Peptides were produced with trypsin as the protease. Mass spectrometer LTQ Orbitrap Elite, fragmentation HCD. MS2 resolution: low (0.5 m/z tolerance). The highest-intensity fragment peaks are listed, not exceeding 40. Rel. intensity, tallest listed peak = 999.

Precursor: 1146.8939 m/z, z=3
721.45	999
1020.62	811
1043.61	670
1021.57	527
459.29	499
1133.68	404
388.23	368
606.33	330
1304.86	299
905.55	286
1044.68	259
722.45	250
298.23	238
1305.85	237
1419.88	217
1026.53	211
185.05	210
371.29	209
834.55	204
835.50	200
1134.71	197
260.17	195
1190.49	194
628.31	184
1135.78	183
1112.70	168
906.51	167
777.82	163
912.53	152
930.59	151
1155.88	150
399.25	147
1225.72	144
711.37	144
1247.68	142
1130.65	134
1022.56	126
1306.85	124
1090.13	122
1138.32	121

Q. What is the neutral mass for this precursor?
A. The calculation (m/z − 1.00728) × 3 returns 3437.660 Da.

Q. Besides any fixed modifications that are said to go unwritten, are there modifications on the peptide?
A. Yes, it is modified: oxidation on M17.

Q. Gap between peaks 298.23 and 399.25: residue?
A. The peaks are 101.02 apart, matching threonine (T) with residue mass 101.05.

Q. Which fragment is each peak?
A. 260.17: y2 +LK, 388.23: y3 +Q, 459.29: y4 +A, 606.33: y5 +F, 721.45: y6 +D, 834.55: y7 +I, 905.55: y8 +A, 1020.62: y9 +D, 1133.68: y10 +I, 1247.68: y11 +N, 1304.86: y12 +G, 1419.88: y13 +D, 185.05: b2 +AI, 298.23: b3 +L, 399.25: b4 +T, 628.31: b6 +QT, 930.59: b9 +TSN, 1043.61: b10 +I, 1130.65: b11 +S, 711.37: b7-H2O, 912.53: b9-H2O, 1026.53: b10-NH3, 1112.70: b11-H2O, 1225.72: b12-H2O, 371.29: y3-NH3 or a4, 722.45: y6 iso1, 906.51: y8 iso1, 1021.57: y9 iso1, 1044.68: b10 iso1, 1134.71: y10 iso1, 1305.85: y12 iso1

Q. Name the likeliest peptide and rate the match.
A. {"AILTQTTSNISLTNADM[+15.9949]NNDGNIDAIDFAQLK": "99%"}